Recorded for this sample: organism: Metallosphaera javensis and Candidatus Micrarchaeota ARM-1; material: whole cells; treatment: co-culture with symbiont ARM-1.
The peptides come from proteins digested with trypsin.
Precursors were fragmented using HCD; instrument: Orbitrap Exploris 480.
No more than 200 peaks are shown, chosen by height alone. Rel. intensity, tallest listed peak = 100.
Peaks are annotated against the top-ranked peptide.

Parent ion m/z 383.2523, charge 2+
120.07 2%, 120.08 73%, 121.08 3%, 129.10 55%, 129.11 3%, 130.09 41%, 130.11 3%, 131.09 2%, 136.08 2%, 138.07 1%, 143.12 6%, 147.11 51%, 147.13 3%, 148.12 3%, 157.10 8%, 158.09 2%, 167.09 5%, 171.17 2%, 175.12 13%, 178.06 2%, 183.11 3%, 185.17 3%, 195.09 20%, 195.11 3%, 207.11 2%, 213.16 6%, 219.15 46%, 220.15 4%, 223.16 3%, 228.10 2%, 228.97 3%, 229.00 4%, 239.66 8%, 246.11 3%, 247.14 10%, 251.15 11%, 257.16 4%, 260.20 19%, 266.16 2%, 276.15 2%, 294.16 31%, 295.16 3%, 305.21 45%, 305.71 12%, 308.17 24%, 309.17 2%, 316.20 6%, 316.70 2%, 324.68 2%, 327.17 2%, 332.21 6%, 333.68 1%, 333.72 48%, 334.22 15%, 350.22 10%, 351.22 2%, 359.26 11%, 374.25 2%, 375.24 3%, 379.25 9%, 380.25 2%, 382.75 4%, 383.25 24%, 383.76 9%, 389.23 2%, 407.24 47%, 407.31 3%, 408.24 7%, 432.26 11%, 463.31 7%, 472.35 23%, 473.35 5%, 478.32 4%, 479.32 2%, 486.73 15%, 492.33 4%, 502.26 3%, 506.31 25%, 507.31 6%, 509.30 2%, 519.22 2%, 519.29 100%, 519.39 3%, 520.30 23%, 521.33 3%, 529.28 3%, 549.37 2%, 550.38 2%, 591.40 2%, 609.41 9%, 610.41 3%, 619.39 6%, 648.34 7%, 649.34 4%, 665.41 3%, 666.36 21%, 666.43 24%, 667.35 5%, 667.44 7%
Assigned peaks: 129.10 [a2]; 130.09 [y1-NH3]; 130.11 [a2 iso1]; 131.09 [y1-NH3 iso1]; 147.11 [y1]; 148.12 [y1 iso1]; 157.10 [b2]; 167.09 [internal GH-CO]; 185.17 [internal LV-CO]; 195.09 [internal GH]; 213.16 [internal LV]; 223.16 [internal HL-CO]; 251.15 [internal HL]; 260.20 [y2]; 266.16 [a3]; 276.15 [b3-H2O]; 294.16 [b3]; 295.16 [b3 iso1]; 305.21 [y5++]; 305.71 [y5++ iso1]; 308.17 [internal GHL]; 309.17 [internal GHL iso1]; 333.72 [y6++]; 334.22 [y6++ iso1]; 350.22 [internal HLV]; 351.22 [internal HLV iso1]; 359.26 [y3]; 374.25 [p-H2O++]; 379.25 [a4]; 380.25 [a4 iso1]; 383.25 [p++]; 383.76 [p++ iso1]; 389.23 [b4-H2O]; 407.24 [b4]; 408.24 [b4 iso1]; 463.31 [internal HLVL]; 472.35 [y4]; 473.35 [y4 iso1]; 506.31 [b5]; 507.31 [b5 iso1]; 609.41 [y5]; 610.41 [y5 iso1]; 619.39 [b6]; 666.43 [y6]; 667.44 [y6 iso1]
Interpretation: VGHLVLK
Confidence in the match: high
Chemical formula: C36H64N10O8; Calculated monoisotopic mass: 764.4909 Da; Error: -1.1 ppm; Neutral mass: 764.490 Da; Peptide ends: one end was not made by the enzyme